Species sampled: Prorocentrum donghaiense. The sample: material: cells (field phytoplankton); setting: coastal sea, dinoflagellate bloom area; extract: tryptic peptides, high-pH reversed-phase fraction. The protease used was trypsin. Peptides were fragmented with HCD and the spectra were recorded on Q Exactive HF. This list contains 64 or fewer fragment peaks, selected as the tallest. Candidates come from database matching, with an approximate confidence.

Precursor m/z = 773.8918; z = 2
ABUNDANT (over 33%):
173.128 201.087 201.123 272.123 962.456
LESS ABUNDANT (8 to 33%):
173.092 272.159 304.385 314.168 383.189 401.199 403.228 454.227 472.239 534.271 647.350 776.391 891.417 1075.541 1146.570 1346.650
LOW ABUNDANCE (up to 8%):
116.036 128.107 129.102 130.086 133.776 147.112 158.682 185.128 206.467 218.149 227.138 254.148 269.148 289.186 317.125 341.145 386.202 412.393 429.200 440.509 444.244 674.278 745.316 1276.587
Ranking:
1. SIAEALADEIMNAAK: almost certain
Matched intensity: 91% | Bond coverage: 13 of 14 | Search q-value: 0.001 | Neutral mass: 1545.769 Da | Order not shown by the fragments: S1-I2
Identified fragments: 129.102 y1-H2O, 130.086 y1-NH3, 147.112 y1, 173.092 AE-CO internal, 173.128 a2, 185.128 IA internal, 201.087 AE internal, 201.123 b2, 218.149 y2, 254.148 b3-H2O, 272.123 AEA internal, 272.159 b3, 289.186 y3, 314.168 IAE internal, 317.125 MNA internal, 383.189 b4-H2O, 386.202 y4-NH3, 401.199 b4, 403.228 y4, 444.244 a5, 454.227 b5-H2O, 472.239 b5, 534.271 y5, 647.350 y6, 776.391 y7, 891.417 y8, 962.456 y9, 1075.541 y10, 1146.570 y11, 1346.650 y13